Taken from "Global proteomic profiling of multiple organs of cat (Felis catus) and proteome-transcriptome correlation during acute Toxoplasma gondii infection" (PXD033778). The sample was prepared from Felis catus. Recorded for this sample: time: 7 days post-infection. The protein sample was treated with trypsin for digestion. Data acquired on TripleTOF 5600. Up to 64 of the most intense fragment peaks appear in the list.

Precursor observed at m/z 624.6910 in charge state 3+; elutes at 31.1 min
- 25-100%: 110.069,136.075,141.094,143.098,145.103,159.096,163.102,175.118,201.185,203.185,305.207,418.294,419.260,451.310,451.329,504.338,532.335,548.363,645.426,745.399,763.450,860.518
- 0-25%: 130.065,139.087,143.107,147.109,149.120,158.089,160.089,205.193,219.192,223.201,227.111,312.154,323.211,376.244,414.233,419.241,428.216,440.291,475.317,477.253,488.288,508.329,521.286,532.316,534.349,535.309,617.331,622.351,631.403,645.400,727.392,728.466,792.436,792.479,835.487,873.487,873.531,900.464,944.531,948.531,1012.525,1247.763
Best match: [iTRAQ8plex]-NILM[Oxidation]YGPPGTGK[iTRAQ8plex]
Assignment confidence: fairly confident
Formula: C70[13C]14H138N20[15N]2O23S
Theoretical neutral mass: 1871.0436 Da
Peak labels:
m/z 451.310: y1
m/z 508.329: y2
m/z 763.450: y5
m/z 860.518: y6
m/z 727.392: y11++
m/z 419.260: b1
m/z 532.335: b2
m/z 645.426: b3
m/z 792.436: b4
m/z 1012.525: b6
m/z 948.531: b6-CH4SO
m/z 504.338: a2
m/z 136.075: immonium Y
m/z 305.207: whole tag